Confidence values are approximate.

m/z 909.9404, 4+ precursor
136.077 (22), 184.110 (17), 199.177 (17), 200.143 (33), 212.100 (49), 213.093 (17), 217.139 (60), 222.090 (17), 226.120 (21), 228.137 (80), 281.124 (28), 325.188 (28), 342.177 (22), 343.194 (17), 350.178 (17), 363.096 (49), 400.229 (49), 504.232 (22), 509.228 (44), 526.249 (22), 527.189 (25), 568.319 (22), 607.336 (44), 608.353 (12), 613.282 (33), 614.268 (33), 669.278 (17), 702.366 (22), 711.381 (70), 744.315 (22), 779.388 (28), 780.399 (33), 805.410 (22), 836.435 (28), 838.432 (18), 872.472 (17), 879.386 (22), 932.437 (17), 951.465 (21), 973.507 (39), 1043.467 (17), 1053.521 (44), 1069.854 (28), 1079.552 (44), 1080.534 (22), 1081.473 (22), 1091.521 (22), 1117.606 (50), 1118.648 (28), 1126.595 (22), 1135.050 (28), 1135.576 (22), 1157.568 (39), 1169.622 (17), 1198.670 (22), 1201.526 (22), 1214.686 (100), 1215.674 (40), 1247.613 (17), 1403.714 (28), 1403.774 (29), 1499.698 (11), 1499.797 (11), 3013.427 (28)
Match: NLNPSVPNLC[Carbamidomethyl]QMYC[Carbamidomethyl]SDLLNPNLKDTIIC[Carbamidomethyl]AMK
Chance of being right: 90%
Could also be: none in contention
Chemical formula: C154H254N42O49S5
Cleavages seen: 11 of 30
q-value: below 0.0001
What each peak is: 136.077 immonium Y, 200.143 a2, 228.137 b2, 325.188 internal-LNP, 342.177 b3, 363.096 internal-C[Carbamidomethyl]SD, 509.228 y4, 702.366 y12++, 744.315 internal-PNLC[Carbamidomethyl]QM, 836.435 b8, 872.472 y15++, 951.465 y8, 973.507 y17++, 1053.521 y18++, 1079.552 y9, 1091.521 b10-H2O, 1135.050 y19++, 1403.714 y12, 1499.698 b26-NH3++, 1499.797 y13-H2O

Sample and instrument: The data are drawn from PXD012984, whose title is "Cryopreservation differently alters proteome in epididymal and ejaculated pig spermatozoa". The analysed material came from Sus scrofa domesticus. Recorded for this sample: material: spermatozoa. Peptides were generated by digestion with trypsin. Acquired on TripleTOF 5600.